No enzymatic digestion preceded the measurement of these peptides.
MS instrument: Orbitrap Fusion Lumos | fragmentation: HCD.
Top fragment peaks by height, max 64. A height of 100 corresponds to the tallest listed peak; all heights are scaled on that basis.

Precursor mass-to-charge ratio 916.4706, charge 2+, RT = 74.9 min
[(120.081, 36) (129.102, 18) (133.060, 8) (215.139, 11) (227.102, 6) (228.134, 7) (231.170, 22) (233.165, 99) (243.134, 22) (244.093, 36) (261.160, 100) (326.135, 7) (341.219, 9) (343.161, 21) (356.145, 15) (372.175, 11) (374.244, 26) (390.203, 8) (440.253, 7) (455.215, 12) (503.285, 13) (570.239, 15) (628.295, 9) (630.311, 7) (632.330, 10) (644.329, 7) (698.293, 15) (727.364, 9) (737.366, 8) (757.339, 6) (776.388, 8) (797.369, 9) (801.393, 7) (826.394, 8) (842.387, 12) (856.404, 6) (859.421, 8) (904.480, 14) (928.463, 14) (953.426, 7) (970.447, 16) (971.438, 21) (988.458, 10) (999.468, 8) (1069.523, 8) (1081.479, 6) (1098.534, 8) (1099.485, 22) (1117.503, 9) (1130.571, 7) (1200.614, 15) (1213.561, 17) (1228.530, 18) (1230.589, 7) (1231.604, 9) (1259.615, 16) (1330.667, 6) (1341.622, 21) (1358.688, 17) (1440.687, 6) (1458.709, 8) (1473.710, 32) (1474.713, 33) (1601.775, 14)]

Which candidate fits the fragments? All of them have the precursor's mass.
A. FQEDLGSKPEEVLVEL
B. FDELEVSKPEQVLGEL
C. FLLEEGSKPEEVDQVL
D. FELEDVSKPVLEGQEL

Select C (FLLEEGSKPEEVDQVL). Count the b and y ions that match: 0 for A, 0 for B, 18 for C and 1 for D.

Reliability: secure
Fragment ions: 120.081: Imm-F, 215.139: LE-CO internal, 227.102: PE internal, 228.134: QV internal, 231.170: y_2, 233.165: a_2, 243.134: LE internal, 244.093: DQ internal, 261.160: b_2, 341.219: y_3-H2O, 343.161: VDQ internal, 356.145: PEE internal, 372.175: LEE internal, 374.244: b_3, 455.215: PEEV internal, 503.285: b_4, 570.239: PEEVD internal, 630.311: b_11²⁺, 632.330: b_5, 737.366: b_13²⁺, 776.388: b_7, 801.393: b_14²⁺, 904.480: b_8, 928.463: y_8, 1130.571: b_10, 1200.614: y_11, 1259.615: b_11, 1358.688: b_12, 1440.687: y_13-H2O, 1458.709: y_13, 1473.710: b_13, 1474.713: b_13 13C, 1601.775: b_14